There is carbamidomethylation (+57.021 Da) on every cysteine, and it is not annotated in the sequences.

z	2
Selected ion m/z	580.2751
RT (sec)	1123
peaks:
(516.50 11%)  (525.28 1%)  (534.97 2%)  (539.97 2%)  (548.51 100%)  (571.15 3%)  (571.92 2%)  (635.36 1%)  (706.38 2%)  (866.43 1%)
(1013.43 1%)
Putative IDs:
1) M[+15.9949]RAFLACM[+15.9949]K (confidence 90%)
PTMs: oxidation on M1 and oxidation on M8
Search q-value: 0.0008
Observed mass: 1158.536 Da
Stretches of unproven order: M1-L5
Interpreted peaks: p-H2O(2+) = 571.15, b5 = 635.36, b6 = 706.38, b7 = 866.43, b8 = 1013.43

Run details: The sample: run type: standard; material: synthetic tryptic peptide pool. These are CID spectra acquired on Orbitrap Fusion ETD. Expect fragment mass errors of up to 0.5 m/z. Origin: chemical peptide synthesis.